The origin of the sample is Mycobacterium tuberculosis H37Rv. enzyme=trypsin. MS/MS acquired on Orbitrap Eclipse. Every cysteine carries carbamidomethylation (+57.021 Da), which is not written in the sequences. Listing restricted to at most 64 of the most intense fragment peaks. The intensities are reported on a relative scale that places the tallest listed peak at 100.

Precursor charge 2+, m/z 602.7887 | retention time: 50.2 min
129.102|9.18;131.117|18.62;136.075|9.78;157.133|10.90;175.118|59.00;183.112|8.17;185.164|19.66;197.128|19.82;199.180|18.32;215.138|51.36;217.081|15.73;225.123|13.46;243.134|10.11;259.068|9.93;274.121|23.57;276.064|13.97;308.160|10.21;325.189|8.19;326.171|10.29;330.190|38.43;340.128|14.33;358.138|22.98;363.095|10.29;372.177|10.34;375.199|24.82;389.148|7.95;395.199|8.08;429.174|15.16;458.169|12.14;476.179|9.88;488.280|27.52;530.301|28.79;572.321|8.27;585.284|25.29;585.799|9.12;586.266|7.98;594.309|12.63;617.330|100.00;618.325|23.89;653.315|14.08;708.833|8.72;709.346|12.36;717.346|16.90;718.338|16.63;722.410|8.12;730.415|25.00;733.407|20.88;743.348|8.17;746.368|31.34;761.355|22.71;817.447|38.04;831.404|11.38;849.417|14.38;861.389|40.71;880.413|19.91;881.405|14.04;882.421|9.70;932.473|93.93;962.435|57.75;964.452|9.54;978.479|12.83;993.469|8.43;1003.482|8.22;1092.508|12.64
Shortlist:
- ELTDEELAER [99%]
Calculated mass: 1203.5619 Da; Cleavages seen: 7 of 9; Source protein: Large ribosomal subunit protein uL29 (rpmC, P9WHA7); Protein positions: 12-21; Taxon: Mycobacterium tuberculosis; Measured neutral mass: 1203.563 Da
Fragment matches: y1 (175.118), a2 (215.138), b2-H2O (225.123), b2 (243.134), b3-H2O (326.171), internal EEL (372.177), y3 (375.199), y4 (488.280), y5 (617.330), y6 (746.368), y7 (861.389), y8 (962.435)